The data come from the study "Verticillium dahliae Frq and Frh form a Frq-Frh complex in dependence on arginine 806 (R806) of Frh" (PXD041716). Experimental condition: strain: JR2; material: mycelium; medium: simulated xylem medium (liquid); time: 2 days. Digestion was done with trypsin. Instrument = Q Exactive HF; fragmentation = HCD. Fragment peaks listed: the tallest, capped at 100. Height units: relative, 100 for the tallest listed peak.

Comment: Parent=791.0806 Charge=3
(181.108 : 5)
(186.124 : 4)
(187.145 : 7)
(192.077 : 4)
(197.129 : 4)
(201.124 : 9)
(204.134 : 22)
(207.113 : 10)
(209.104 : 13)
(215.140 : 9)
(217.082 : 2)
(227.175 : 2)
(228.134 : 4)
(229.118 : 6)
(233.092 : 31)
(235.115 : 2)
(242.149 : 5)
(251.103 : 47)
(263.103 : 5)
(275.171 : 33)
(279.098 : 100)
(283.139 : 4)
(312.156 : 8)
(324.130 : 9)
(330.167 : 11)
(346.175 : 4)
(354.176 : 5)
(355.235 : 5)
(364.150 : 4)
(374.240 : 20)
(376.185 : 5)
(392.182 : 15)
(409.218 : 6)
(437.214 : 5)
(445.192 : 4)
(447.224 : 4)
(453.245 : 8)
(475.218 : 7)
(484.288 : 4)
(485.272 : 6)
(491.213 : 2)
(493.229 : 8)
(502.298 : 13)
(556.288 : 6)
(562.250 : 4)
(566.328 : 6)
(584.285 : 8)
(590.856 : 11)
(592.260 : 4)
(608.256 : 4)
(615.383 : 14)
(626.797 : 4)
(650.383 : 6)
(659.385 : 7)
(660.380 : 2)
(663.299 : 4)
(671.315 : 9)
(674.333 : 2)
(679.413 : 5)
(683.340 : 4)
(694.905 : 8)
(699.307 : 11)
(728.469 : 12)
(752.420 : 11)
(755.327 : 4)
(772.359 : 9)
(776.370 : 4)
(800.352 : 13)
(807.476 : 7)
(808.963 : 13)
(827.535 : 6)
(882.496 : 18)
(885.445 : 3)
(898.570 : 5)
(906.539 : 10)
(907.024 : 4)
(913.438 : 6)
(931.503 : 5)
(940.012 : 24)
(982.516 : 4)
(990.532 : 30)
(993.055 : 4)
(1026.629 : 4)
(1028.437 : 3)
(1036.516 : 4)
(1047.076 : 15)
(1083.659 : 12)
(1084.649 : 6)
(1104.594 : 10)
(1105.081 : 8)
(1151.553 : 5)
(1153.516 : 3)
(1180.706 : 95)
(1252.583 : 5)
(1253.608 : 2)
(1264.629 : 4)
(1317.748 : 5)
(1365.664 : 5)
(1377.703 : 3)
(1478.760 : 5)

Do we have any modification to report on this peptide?
No, none.

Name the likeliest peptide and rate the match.
#1 YDLTDFLDAHPGGAAVLLQVAGK (0.99)

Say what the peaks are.
204.134: y2 +GK | 275.171: y3 +A | 374.240: y4 +V | 502.298: y5 +Q | 615.383: y6 +L | 728.469: y7 +L | 827.535: y8 +V | 898.570: y9 +A | 1026.629: y11 +GA | 1083.659: y12 +G | 1180.706: y13 +P | 590.856: y13^2 | 659.385: y14^2 +H | 694.905: y15^2 +A | 752.420: y16^2 +D | 808.963: y17^2 +L | 882.496: y18^2 +F | 940.012: y19^2 +D | 990.532: y20^2 +T | 1047.076: y21^2 +L | 1104.594: y22^2 +D | 279.098: b2 +YD | 392.182: b3 +L | 493.229: b4 +T | 608.256: b5 +D | 755.327: b6 +F | 186.124: y2-18 | 485.272: y5-17 | 931.503: y19-17^2 | 475.218: b4-18 | 251.103: a2 | 181.108: int(AH-28) | 187.145: int(LT-28) | 197.129: int(LT-18) | 201.124: int(DL-28) | 209.104: int(AH) | 215.140: int(LT) | 217.082: int(TD) | 227.175: int(LL) | 228.134: int(QV) | 229.118: int(DL) | 242.149: int(LQ) | 263.103: int(DF) | 283.139: int(PGGA) | 312.156: int(DLT-18) | 324.130: int(DAH) | 330.167: int(DLT) | 354.176: int(PGGAA) | 355.235: int(LLQ) | 364.150: int(TDF) | 376.185: int(DFL) | 437.214: int(LDAH) | 445.192: int(DLTD) | 447.224: int(FLDA) | 453.245: int(PGGAAV) | 491.213: int(DFLD)

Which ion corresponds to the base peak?
The signal at m/z 279.098 corresponds to b2, namely the first 2 residues (YD), charge 1+.

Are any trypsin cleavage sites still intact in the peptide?
No, none.